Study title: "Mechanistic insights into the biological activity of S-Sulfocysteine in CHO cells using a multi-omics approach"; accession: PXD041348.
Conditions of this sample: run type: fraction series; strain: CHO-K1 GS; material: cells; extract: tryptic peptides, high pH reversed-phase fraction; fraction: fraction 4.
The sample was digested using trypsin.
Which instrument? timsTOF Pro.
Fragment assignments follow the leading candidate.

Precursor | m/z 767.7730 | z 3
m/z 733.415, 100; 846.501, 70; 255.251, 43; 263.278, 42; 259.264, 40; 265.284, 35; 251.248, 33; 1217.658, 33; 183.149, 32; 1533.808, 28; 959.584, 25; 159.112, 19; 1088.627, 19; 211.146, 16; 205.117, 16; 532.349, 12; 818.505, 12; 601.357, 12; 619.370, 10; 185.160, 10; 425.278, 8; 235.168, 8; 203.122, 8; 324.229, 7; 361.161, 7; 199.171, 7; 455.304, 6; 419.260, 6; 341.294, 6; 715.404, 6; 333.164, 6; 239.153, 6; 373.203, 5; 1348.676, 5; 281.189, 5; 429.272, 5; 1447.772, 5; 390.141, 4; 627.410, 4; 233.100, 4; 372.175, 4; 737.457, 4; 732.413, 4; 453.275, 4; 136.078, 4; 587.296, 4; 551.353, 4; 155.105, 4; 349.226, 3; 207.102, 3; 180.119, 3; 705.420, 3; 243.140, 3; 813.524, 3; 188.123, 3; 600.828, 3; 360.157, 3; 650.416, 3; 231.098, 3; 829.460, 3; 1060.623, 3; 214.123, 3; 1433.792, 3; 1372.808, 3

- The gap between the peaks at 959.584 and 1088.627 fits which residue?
  The observed gap, 129.043, agrees with the residue mass of glutamate (E), 129.043.

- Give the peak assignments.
  205.117 [y2], 627.410 [y6], 419.260 [b2], 532.349 [b3], 619.370 [b4], 733.415 [b5], 846.501 [b6], 959.584 [b7], 1088.627 [b8], 1217.658 [b9], 1447.772 [b11], 737.457 [y7-H2O], 601.357 [b4-H2O], 715.404 [b5-H2O], 829.460 [b6-NH3], 705.420 [a5], 818.505 [a6], 183.149 [int. PL-CO], 211.146 [int. PL], 324.229 [int. PLL], 360.157 [int. EMV], 372.175 [int. LEE]

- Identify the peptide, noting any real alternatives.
  (tmtpro)-GGISNILEEMVVQPLLVSV - very high

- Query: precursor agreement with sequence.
  That is an error of -0.6 ppm, since the calculated m/z is 767.7735.

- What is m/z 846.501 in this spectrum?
  The annotation at m/z 846.501 is b6, which stands for the first 6 residues (GGISNI), charge 1+.

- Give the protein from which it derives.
  T-complex protein 1 subunit delta (Cct4, A0A8C2MDL6), residues 498 to 516 (shared; other genes: 1).

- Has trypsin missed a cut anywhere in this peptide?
  It has none.